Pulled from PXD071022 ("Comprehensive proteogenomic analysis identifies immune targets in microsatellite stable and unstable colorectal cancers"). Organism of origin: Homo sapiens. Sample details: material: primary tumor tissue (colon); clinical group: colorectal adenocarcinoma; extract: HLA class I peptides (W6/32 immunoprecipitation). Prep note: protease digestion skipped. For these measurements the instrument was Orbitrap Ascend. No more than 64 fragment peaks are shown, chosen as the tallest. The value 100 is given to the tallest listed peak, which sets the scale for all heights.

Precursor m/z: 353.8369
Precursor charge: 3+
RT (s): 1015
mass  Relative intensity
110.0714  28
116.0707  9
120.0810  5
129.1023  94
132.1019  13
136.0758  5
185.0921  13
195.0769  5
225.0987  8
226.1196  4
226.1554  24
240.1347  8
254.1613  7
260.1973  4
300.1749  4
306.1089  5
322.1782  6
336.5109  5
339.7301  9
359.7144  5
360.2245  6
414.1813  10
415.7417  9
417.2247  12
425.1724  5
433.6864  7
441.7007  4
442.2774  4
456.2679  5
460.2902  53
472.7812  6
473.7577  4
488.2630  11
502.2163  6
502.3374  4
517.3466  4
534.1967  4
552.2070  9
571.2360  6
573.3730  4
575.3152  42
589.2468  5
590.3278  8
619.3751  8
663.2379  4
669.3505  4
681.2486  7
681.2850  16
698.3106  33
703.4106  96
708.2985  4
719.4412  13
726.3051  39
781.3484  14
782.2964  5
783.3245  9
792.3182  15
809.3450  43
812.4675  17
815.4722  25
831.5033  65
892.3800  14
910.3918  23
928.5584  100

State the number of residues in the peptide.
The peptide has 9 residues.

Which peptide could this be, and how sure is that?
KEEDSHTTL, probability 0.99

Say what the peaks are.
110.0714 = imm(H); 132.1019 = y1; 185.0921 = b3-18^2; 240.1347 = b2-18; 414.1813 = b7^2; 502.2163 = b4; 571.2360 = b5-18; 589.2468 = b5; 698.3106 = a6; 708.2985 = b6-18; 726.3051 = b6; 809.3450 = b7-18; 910.3918 = b8-18
Likely co-fragmented peptide: RPYAAGGKKL/3 at m/z 354.21, with 254.1613 = b2; 260.1973 = y2; 417.2247 = b3; 488.2630 = b4; 502.3374 = y5; 573.3730 = y6